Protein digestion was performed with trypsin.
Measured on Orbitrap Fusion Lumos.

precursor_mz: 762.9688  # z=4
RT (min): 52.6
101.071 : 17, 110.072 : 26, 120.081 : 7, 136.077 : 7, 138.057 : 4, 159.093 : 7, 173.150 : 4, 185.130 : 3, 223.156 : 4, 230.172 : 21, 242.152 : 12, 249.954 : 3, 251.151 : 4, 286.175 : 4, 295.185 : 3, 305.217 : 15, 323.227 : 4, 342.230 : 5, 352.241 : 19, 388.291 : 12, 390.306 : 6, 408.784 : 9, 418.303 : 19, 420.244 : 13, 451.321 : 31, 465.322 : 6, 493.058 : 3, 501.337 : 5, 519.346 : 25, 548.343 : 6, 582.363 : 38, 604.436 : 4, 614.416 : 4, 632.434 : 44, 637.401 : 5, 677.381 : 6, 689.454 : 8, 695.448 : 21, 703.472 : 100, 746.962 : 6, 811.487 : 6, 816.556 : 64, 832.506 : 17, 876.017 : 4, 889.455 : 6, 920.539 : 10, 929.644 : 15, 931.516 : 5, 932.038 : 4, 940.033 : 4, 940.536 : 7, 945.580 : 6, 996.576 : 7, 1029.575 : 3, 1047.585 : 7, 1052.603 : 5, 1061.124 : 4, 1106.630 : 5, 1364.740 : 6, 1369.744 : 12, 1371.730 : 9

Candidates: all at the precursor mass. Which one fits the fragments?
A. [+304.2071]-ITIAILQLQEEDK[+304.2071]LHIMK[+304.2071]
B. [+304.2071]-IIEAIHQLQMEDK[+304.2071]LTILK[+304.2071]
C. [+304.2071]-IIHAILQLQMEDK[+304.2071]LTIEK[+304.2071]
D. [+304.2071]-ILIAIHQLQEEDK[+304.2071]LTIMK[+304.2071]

A, sequence [+304.2071]-ITIAILQLQEEDK[+304.2071]LHIMK[+304.2071]. The b and y ions that match come to 17 for A, 2 for B, 2 for C and 4 for D.

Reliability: almost certain, 99%
Identified fragments:
451.321  y1
582.363  y2
695.448  y3
832.506  y4
945.580  y5
689.454  y6(2+)
746.962  y7(2+)
811.487  y8(2+)
876.017  y9(2+)
940.033  y10(2+)
996.576  y11(2+)
418.303  b1
519.346  b2
632.434  b3
703.472  b4
816.556  b5
929.644  b6
931.516  y10-NH3(2+)
501.337  b2-H2O
614.416  b3-H2O
390.306  a1
604.436  a3
185.130  int. IA
223.156  int. LH-CO
242.152  int. LQ
251.151  int. LH
286.175  int. TIA
548.343  int. DK[+304.2071]
677.381  int. EDK[+304.2071]
101.071  imm. Q
110.072  imm. H
305.217  intact tag
940.536  y10(2+) iso1